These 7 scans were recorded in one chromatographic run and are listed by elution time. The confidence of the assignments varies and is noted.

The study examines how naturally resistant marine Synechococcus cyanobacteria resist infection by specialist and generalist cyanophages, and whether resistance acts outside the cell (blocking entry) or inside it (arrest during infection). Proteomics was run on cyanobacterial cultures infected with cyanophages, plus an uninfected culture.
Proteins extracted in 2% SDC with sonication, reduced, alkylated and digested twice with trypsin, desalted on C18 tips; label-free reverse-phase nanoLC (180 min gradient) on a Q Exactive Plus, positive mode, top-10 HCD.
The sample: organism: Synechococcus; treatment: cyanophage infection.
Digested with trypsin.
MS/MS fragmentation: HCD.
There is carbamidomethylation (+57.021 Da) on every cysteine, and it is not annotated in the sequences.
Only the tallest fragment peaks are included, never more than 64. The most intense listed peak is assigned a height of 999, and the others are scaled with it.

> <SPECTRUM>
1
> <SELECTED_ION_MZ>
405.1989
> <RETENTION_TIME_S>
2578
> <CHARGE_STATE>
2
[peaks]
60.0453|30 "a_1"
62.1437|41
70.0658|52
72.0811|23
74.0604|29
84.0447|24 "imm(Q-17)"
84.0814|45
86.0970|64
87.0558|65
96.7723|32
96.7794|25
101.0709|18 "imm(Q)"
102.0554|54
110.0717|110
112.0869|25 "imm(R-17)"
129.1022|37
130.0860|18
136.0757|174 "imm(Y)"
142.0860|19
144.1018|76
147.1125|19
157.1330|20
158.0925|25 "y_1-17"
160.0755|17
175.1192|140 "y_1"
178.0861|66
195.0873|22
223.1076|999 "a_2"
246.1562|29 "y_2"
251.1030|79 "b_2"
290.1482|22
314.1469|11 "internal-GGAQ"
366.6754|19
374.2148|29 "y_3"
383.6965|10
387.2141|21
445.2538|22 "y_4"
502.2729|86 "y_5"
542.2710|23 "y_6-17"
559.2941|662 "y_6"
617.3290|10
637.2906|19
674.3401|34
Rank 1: SYGGAQAR (high)
Mods: none; Chemical formula: C33H52N12O12; Precursor error: +0.6 ppm; Cleavage: one end was not made by the enzyme; Order not fixed by the main ion series: S1-Y2

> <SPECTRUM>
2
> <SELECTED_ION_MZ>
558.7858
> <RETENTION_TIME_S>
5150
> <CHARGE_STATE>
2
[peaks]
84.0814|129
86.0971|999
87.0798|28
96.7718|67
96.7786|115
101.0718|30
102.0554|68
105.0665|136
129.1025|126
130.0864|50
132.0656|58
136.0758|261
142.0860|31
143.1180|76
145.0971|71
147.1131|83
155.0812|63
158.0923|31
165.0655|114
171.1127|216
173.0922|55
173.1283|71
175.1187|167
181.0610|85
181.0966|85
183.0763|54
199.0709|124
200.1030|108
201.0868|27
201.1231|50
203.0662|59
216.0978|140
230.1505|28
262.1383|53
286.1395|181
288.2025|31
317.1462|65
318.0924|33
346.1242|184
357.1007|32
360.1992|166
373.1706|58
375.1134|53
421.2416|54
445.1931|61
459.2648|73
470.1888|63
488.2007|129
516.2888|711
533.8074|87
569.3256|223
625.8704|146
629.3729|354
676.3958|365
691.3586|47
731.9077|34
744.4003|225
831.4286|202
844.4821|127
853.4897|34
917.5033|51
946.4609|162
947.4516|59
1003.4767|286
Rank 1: unknown

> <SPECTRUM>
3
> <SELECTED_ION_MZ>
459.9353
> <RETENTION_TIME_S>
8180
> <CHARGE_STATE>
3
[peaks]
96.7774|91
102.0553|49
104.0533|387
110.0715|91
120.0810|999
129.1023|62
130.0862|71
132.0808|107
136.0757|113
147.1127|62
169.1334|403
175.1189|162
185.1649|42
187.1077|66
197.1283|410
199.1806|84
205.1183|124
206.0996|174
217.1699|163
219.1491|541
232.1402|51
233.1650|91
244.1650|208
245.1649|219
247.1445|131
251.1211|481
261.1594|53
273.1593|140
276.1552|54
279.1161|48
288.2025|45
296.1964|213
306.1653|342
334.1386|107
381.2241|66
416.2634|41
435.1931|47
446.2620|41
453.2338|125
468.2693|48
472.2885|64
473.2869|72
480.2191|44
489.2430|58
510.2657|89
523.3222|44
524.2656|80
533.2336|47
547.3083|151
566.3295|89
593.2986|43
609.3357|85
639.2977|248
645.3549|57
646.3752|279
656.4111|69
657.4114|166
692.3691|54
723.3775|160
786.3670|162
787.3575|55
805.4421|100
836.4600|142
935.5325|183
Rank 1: no reliable match

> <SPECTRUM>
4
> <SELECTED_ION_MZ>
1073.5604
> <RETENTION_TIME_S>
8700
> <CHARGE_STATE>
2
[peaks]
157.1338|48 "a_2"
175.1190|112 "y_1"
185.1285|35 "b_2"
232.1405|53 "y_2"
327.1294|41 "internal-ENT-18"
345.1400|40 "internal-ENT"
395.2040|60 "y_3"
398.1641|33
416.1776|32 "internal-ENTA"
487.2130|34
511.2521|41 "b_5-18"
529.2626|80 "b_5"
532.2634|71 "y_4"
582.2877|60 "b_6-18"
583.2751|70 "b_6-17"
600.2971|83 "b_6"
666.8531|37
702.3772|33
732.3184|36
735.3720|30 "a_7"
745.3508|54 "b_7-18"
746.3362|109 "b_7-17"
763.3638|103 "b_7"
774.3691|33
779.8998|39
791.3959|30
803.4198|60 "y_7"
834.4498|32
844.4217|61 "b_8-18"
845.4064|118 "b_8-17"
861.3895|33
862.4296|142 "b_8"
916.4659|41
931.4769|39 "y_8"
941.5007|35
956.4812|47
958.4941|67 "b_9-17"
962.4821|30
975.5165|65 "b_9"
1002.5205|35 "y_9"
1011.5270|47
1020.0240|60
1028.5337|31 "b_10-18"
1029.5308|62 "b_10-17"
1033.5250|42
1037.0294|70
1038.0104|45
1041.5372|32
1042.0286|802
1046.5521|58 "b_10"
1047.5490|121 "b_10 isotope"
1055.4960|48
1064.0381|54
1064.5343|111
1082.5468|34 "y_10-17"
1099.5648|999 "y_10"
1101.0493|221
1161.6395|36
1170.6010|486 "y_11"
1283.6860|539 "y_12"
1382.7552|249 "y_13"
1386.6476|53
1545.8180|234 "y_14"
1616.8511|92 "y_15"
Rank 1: AIENTAYVLAPAQTGLHYGR as its M+1 isotope (high)
Mods: none; Chemical formula: C96H149N27O29; Order not fixed by the main ion series: A1-I2, E3-T5, T14-L16

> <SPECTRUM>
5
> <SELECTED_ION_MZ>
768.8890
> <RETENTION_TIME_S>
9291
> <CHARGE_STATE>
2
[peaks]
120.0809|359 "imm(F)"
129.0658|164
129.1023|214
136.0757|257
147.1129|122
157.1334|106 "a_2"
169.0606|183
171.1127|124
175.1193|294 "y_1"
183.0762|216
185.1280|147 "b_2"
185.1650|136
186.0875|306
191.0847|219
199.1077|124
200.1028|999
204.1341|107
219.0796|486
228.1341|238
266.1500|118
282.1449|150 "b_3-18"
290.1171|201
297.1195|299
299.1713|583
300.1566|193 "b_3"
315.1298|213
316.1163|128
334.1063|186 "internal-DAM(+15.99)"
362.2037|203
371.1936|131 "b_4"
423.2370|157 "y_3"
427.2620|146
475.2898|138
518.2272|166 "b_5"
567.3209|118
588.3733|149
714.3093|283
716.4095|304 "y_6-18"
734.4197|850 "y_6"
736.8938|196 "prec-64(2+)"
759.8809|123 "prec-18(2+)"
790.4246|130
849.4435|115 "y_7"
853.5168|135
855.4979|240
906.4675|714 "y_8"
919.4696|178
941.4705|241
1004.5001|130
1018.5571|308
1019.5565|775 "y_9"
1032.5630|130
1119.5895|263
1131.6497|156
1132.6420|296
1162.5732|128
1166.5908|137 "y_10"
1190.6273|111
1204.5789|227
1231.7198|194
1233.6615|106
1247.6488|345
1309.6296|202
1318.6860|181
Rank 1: LADAM(+15.99)LGDPTLFTR (high)
Mods: oxidation on M5; Chemical formula: C67H109N17O22S; Precursor error: -1.3 ppm; Cleavage: one end was not made by the enzyme; Order not fixed by the main ion series: L1-A2, P9-L11, F12-T13

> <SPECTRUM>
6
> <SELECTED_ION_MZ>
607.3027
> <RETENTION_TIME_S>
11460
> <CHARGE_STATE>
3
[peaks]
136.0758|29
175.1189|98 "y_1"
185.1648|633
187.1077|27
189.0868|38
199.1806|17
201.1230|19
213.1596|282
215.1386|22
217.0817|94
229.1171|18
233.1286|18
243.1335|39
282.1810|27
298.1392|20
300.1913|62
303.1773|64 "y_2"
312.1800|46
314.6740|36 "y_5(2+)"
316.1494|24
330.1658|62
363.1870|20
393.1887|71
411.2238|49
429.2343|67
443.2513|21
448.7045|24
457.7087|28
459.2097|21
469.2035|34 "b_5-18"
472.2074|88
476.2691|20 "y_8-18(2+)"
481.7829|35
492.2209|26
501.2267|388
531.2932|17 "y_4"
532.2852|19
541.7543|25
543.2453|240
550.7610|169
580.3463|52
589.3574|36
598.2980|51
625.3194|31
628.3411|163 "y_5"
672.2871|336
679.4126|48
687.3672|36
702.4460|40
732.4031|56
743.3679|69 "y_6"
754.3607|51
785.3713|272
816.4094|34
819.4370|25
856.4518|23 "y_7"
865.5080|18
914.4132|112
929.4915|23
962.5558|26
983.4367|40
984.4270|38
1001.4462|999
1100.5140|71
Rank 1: ETANAFSELIDPIDQR as its M+1 isotope (low) / ETANAFSELIDPLDQR as its M+1 isotope (low)
The sequence fits with Ile and with Leu.

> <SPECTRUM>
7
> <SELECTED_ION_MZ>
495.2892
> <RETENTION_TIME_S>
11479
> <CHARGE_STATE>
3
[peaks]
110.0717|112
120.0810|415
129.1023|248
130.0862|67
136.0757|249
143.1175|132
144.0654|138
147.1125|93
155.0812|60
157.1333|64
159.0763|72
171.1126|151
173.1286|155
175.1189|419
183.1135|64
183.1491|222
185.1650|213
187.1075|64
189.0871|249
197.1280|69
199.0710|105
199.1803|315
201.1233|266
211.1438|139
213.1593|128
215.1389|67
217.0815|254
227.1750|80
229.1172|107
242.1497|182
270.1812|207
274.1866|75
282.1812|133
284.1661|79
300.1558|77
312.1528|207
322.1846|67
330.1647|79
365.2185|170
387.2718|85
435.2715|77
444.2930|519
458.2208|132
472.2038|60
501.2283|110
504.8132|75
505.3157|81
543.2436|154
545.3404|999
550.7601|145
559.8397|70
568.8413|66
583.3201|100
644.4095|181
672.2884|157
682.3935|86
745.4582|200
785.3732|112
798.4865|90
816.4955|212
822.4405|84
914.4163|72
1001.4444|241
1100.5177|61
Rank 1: no reliable match